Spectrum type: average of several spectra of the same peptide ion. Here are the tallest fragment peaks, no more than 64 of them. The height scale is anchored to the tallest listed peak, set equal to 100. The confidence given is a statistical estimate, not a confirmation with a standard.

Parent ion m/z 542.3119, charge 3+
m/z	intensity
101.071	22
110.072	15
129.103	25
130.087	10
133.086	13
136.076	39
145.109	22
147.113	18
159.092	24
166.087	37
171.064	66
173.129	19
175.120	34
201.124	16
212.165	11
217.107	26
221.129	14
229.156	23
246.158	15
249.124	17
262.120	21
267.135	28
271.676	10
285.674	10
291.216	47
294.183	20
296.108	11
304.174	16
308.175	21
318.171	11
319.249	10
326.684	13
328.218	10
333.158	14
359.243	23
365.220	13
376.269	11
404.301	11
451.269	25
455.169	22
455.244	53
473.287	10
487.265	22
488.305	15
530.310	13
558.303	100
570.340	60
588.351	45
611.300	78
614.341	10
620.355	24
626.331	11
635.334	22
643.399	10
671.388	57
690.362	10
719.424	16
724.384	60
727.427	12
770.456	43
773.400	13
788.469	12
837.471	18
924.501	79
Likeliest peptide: (itraq4)-TLQTISLLC(cam)YLR
Match probability: 0.99
Not ruled out: none found
Mods: an iTRAQ 4-plex tag on the N-terminus and carbamidomethylation on C9 | Calculated monoisotopic mass: 1623.9140 Da | Stretches of unproven order: Q3-T4, Y10-L11
Identified fragments: 101.071 (immonium Q), 136.076 (immonium Y), 145.109 (tag ion), 175.120 (y1), 246.158 (b1), 359.243 (b2), 451.269 (y3), 570.340 (b4-H2O), 588.351 (b4), 611.300 (y4), 724.384 (y5), 770.456 (b6-H2O), 788.469 (b6), 837.471 (y6), 924.501 (y7)

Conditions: The sample under study is from Plasmodium falciparum. Fragmentation type: HCD.